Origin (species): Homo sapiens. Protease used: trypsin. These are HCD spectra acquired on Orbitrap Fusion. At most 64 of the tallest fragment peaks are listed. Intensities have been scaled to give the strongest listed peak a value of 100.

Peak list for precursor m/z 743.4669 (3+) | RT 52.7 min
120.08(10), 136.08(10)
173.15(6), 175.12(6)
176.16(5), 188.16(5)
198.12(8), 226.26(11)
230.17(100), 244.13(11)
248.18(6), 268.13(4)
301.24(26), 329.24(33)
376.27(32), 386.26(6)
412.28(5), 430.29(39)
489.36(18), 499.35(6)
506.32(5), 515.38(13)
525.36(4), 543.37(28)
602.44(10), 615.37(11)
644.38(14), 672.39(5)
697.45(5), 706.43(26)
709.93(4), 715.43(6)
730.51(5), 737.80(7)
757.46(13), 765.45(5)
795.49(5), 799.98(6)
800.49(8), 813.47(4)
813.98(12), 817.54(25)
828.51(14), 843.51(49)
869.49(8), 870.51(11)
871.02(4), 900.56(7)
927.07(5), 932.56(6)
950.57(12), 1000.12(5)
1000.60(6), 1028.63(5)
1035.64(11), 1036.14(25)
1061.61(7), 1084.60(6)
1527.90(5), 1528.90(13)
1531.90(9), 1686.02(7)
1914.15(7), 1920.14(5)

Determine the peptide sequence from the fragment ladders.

Precursor record: m/z 743.4669 | charge 3+ | neutral mass 2227.379 Da.

Take water plus a proton (19.018) as the start and read the y series from the C-terminus:
y1 376.27: +357.25 = K(+229.16)
y2 489.36: +113.09 = L/I
y3 602.44: +113.08 = L/I
y4 730.51: +128.07 = Q
y5 817.54: +87.03 = S
y6 932.56: +115.02 = D
y7 1061.61: +129.05 = E
y? 1686.02: +624.41 = an unassigned stretch
Last y ion to whole peptide (MH+): 542.37 = an unassigned stretch

b ions read from the N-terminal end; the starting point is a proton (1.007):
b1 329.24: +328.23 = V with the terminal +229.16
b2 430.29: +101.05 = T
b3 543.37: +113.08 = L/I
b5 697.45: +154.08 = a gap that may be G + P (this step gives no order)

Joining the ladders at b 697.45 and y 1061.61: 470.33 = a gap that may be K(+229.16) + L/I (this step gives no order)

The steps fix (tmt)-VTL(154.08 Da)(470.33 Da)EDSQLLK(tmt), where a mass stands for residues that they leave open. Mass does not tell L from I, so L stands for either.

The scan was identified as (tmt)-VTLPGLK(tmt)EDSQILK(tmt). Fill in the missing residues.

PG weighs 154.074, for the gap of 154.08.
LK(tmt) weighs 470.342, for the gap of 470.33.
Peptide mass: 2227.376 Da (calculated).

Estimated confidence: confident, 99%
Marked peaks: 376.27 = y1 | 489.36 = y2 | 602.44 = y3 | 730.51 = y4 | 817.54 = y5 | 932.56 = y6 | 1061.61 = y7 | 709.93 = y8^2+ | 1686.02 = y11 | 843.51 = y11^2+ | 950.57 = y13^2+ | 329.24 = b1 | 430.29 = b2 | 543.37 = b3 | 697.45 = b5 | 706.43 = b9^2+ | 813.98 = b11^2+ | 870.51 = b12^2+ | 757.46 = y9-H2O^2+ | 412.28 = b2-H2O | 525.36 = b3-H2O | 301.24 = a1 | 515.38 = a3 | 869.49 = internal PGLK(tmt)ED | 230.17 = whole tag